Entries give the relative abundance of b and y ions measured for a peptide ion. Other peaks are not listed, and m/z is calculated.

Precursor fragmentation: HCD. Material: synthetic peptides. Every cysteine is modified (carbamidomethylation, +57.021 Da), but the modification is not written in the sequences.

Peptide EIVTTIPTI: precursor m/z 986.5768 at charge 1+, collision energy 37
132.102 / 1 <y1>
233.150 / 12 <y2>
243.134 / 100 <b2>
330.202 / 20 <y3>
342.202 / 29 <b3>
544.298 / 2 <b5>

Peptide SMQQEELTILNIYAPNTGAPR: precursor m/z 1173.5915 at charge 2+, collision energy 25
175.119 / 2 <y1>
272.172 / 8 <y2>
400.230 / 4 <y4>
604.240 / 5 <b5>
712.374 / 44 <y7>
733.282 / 6 <b6>
783.411 / 20 <y8>
846.366 / 6 <b7>
946.474 / 27 <y9>
1059.558 / 9 <y10>
1173.582 / 100 <b10>
1173.601 / 100 <y11>
1286.685 / 28 <y12>
1399.769 / 7 <y13>
1500.817 / 10 <y14>
1613.901 / 4 <y15>

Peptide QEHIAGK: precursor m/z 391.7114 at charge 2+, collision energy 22
147.113 / 91 <y1>
204.134 / 69 <y2>
258.108 / 19 <b2>
263.161 / 41 <y5²⁺>
275.171 / 100 <y3>
388.255 / 49 <y4>
395.167 / 10 <b3>
525.314 / 63 <y5>
636.310 / 23 <b6>
654.357 / 18 <y6>

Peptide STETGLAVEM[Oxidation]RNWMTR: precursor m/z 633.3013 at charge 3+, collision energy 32
175.119 / 15 <y1>
189.087 / 37 <b2>
318.130 / 4 <b3>
419.177 / 3 <b4>
505.737 / 19 <y7²⁺>
570.258 / 15 <y8²⁺>
593.286 / 4 <y4>
596.287 / 7 <b11²⁺>
619.792 / 25 <y9²⁺>
655.311 / 64 <y10²⁺>
711.853 / 23 <y11²⁺>
740.363 / 78 <y12²⁺>
759.388 / 57 <b8>
790.887 / 100 <y13²⁺>
855.409 / 90 <y14²⁺>
888.431 / 3 <b9>

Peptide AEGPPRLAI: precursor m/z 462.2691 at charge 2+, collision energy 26
132.102 / 8 <y1>
201.087 / 38 <b2>
203.139 / 4 <y2>
258.108 / 7 <b3>
285.192 / 1 <y5²⁺>
304.661 / 1 <b6²⁺>
316.223 / 1 <y3>
333.719 / 21 <y6²⁺>
355.161 / 1 <b4>
361.203 / 2 <b7²⁺>
362.229 / 28 <y7²⁺>
396.722 / 5 <b8²⁺>
426.751 / 2 <y8²⁺>
452.214 / 1 <b5>
472.324 / 3 <y4>
569.377 / 28 <y5>
608.315 / 1 <b6>
666.430 / 15 <y6>
721.399 / 4 <b7>
723.451 / 100 <y7>
792.436 / 8 <b8>
852.494 / 2 <y8>

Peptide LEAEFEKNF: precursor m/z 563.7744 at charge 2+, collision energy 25
166.086 / 13 <y1>
243.134 / 82 <b2>
280.129 / 6 <y2>
314.171 / 16 <b3>
342.671 / 1 <y5²⁺>
408.224 / 13 <y3>
442.711 / 3 <y7²⁺>
443.214 / 11 <b4>
481.235 / 3 <b8²⁺>
507.232 / 2 <y8²⁺>
537.267 / 11 <y4>
590.282 / 3 <b5>
684.335 / 31 <y5>
719.325 / 13 <b6>
813.378 / 19 <y6>
847.420 / 6 <b7>
884.415 / 100 <y7>
961.463 / 12 <b8>
1013.457 / 18 <y8>

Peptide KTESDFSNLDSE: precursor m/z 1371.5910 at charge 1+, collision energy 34
230.150 / 15 <b2>
359.193 / 16 <b3>
446.225 / 22 <b4>
561.251 / 100 <b5>
577.246 / 17 <y5>
708.320 / 43 <b6>
795.352 / 38 <b7>
909.395 / 33 <b8>
1022.479 / 18 <b9>
1137.506 / 17 <b10>

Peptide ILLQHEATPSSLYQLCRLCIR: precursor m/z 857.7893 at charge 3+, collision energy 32
175.119 / 19 <y1>
227.175 / 55 <b2>
288.203 / 3 <y2>
340.259 / 12 <b3>
468.318 / 3 <b4>
605.377 / 9 <b5>
641.331 / 2 <y9²⁺>
697.873 / 3 <y10²⁺>
734.420 / 8 <b6>
741.389 / 3 <y11²⁺>
805.457 / 6 <b7>
833.432 / 67 <y13²⁺>
883.956 / 33 <y14²⁺>
906.504 / 7 <b8>
919.474 / 100 <y15²⁺>
983.995 / 100 <y16²⁺>
1052.525 / 98 <y17²⁺>
1116.554 / 31 <y18²⁺>
1142.583 / 2 <b19²⁺>
1173.096 / 17 <y19²⁺>
1229.638 / 3 <y20²⁺>

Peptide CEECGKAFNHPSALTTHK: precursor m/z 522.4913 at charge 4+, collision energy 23
147.113 / 7 <y1>
290.081 / 4 <b2>
411.831 / 13 <b10³⁺>
427.740 / 100 <y8²⁺>
473.192 / 13 <b12³⁺>
556.947 / 11 <y15³⁺>
599.962 / 36 <y16³⁺>
617.242 / 65 <b10²⁺>
642.976 / 12 <y17³⁺>
647.617 / 8 <b17³⁺>
662.344 / 11 <y12²⁺>
670.388 / 3 <y6>
854.473 / 8 <y8>
902.393 / 4 <b16²⁺>
1096.419 / 3 <b9>

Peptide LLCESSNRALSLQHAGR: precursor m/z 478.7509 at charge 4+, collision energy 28
175.119 / 2 <y1>
220.622 / 8 <y4²⁺>
227.175 / 12 <b2>
232.140 / 4 <y2>
284.651 / 2 <y5²⁺>
303.178 / 11 <y3>
341.193 / 2 <y6²⁺>
384.709 / 3 <y7²⁺>
387.206 / 2 <b3>
437.241 / 2 <y12³⁺>
440.236 / 23 <y4>
466.252 / 11 <y13³⁺>
509.266 / 14 <y14³⁺>
516.249 / 2 <b4>
516.251 / 2 <b9²⁺>
554.820 / 1 <y10²⁺>
562.609 / 100 <y15³⁺>
568.295 / 13 <y5>
600.304 / 16 <y16³⁺>
611.842 / 3 <y11²⁺>
616.309 / 1 <b11²⁺>
655.358 / 9 <y12²⁺>
681.379 / 5 <y6>
698.874 / 58 <y13²⁺>
763.395 / 28 <y14²⁺>
768.411 / 9 <y7>
843.410 / 11 <y15²⁺>
881.495 / 1 <y8>
952.532 / 1 <y9>
1031.494 / 1 <b9>

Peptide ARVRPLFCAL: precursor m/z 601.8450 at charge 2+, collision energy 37
132.102 / 100 <y1>
203.139 / 57 <y2>
347.230 / 20 <b6²⁺>
363.170 / 17 <y3>
420.764 / 23 <b7²⁺>
483.315 / 21 <b4>
488.276 / 40 <y8²⁺>
500.779 / 45 <b8²⁺>
536.298 / 20 <b9²⁺>
566.326 / 13 <y9²⁺>
720.375 / 15 <y6>
840.520 / 16 <b7>
876.476 / 30 <y7>
975.544 / 67 <y8>

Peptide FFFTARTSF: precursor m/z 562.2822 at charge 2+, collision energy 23
166.086 / 4 <y1>
253.118 / 2 <y2>
295.144 / 57 <b2>
354.166 / 1 <y3>
385.703 / 1 <b6²⁺>
415.214 / 10 <y7²⁺>
436.227 / 1 <b7²⁺>
442.213 / 8 <b3>
479.743 / 6 <b8²⁺>
488.748 / 4 <y8²⁺>
510.267 / 5 <y4>
543.260 / 3 <b4>
581.304 / 15 <y5>
614.297 / 1 <b5>
682.352 / 37 <y6>
770.398 / 2 <b6>
829.420 / 100 <y7>
871.446 / 2 <b7>
958.478 / 4 <b8>
976.489 / 8 <y8>